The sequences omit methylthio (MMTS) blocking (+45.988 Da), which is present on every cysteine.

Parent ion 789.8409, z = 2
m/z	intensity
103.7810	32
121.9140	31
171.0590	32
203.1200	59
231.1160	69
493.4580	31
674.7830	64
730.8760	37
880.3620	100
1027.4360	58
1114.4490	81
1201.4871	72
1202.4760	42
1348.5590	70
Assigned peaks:
880.3620 y7
1027.4360 y8
1114.4490 y9
1201.4871 y10
1348.5590 y11
674.7830 y11^2+
231.1160 b2
203.1200 a2
Assignment: VMFSSFGQIEECR (confidence 0.90)
Modified residues: only the fixed ones
Molecular formula: C67H103N17O21S3
Calculated monoisotopic mass: 1577.6677 Da
Intensity explained: 74%
Bond coverage: 5 of 12
From protein: CUGBP Elav-like family member 1 (CELF1, Q92879)
Protein positions: 126-138
Organism: Homo sapiens
Observed mass: 1577.667 Da

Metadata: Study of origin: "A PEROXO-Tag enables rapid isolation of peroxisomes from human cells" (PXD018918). Taxonomy: Homo sapiens. Sample conditions: strain: HEK293T; material: whole-cell lysate; extract: none (whole-cell digest); pool: Control-PEROXO and HA-PEROXO cells combined, high pH fractionated. Digestion: trypsin. The spectra were recorded on Q Exactive HF-X.